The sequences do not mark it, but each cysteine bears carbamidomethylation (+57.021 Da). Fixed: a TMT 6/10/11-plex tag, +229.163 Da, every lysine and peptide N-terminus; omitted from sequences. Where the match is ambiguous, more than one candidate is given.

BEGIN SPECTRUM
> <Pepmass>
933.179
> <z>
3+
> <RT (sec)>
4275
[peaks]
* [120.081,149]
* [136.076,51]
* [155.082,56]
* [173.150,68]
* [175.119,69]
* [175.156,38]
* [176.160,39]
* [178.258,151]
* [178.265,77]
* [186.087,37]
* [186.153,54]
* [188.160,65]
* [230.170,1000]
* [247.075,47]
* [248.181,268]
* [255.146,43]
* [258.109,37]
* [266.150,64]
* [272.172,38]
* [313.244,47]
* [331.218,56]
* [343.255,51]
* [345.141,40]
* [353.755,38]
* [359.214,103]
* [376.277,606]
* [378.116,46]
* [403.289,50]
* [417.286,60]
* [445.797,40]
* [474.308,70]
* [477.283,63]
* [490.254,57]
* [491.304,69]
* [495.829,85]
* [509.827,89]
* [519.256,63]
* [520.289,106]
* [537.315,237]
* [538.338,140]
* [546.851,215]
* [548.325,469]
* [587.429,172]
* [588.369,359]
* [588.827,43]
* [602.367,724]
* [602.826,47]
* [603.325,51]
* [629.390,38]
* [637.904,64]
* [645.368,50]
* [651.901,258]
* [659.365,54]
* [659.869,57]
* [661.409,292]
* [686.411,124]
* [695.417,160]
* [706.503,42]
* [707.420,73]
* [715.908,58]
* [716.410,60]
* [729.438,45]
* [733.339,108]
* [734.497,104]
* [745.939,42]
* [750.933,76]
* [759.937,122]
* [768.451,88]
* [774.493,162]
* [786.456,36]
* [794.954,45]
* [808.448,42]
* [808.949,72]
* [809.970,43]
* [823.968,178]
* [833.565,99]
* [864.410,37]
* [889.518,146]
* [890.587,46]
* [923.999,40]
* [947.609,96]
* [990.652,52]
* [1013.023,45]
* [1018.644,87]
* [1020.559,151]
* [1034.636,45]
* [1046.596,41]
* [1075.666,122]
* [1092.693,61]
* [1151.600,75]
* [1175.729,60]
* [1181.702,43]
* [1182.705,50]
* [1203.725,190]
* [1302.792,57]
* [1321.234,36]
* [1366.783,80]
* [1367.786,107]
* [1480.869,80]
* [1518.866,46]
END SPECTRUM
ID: KFVGGAGQVSEQMMDLLGDK
Match probability: 99%
Matched intensity: 60% | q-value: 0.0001 | Neutral mass: 2796.515 Da | Stretches of unproven order: none
What each peak is:
y(1)	376.277
y(2)	491.304
y(3)	548.325
y(4)	661.409
y(5)	774.493
y(6)	889.518
y(7)	1020.559
y(8)	1151.600
b(1)	587.429
b(2)	734.497
b(3)	833.565
b(3)^2	417.286
b(4)	890.587
b(4)^2	445.797
b(5)	947.609
b(5)^2	474.308
b(6)	1018.644
b(6)^2	509.827
b(7)	1075.666
b(7)^2	538.338
b(8)	1203.725
b(8)^2	602.367
b(9)	1302.792
b(9)^2	651.901
b(10)^2	695.417
b(11)	1518.866
b(11)^2	759.937
b(12)^2	823.968
y(3)-NH3^2	266.150
b(10)-H2O^2	686.411
b(11)-H2O^2	750.933
a(2)	706.503
a(6)	990.652
a(8)	1175.729
GQ internal	186.087
MD internal	247.075
EQ internal	258.109
SEQ internal	345.141
MMD internal	378.116
imm F	120.081
intact tag	230.170

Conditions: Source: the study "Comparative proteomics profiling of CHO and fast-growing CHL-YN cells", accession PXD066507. Sample: Cricetulus griseus. Conditions of this sample: tmt channels: CHO-K1-IgG cells, CHL-YN-IgG cells, lung tissue (triplicates); fraction: 24. Proteolysis: trypsin. Fragmentation by HCD; spectra measured on Orbitrap Fusion Lumos.